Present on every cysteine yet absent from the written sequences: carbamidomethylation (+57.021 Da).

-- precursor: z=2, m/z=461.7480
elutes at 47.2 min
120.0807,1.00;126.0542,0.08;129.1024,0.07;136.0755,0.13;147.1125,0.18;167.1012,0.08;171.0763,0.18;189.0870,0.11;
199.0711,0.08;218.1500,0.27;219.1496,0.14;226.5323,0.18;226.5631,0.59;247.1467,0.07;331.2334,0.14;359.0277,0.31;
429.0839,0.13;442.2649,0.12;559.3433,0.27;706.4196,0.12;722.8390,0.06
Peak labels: 147.1125 is y1, 218.1500 is y2, 331.2334 is y3, 559.3433 is y5, 129.1024 is y1-H2O, 442.2649 is y4-H2O, 199.0711 is b2-H2O, 189.0870 is a2, 120.0807 is imm F
Proposed sequence: ESFVELAK (99%)
Molecular formula: C42H67N9O14
Precursor error: +0.8 ppm
Share of listed intensity explained: 52%
Cleavages seen: 4 of 7
Protein: Triosephosphate isomerase (tpiA, A0A1M7T648)
Precursor neutral mass: 921.481 Da
Residues whose order the peaks leave open: E1-F3, V4-E5

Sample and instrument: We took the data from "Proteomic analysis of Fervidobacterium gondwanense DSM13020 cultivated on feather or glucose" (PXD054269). organism=Fervidobacterium gondwanense DSM 13020. Sample details: strain: DSM 13020; genome: CP126501. The protein sample was treated with trypsin for digestion. The mass spectrometer used for acquisition was Orbitrap Exploris 480.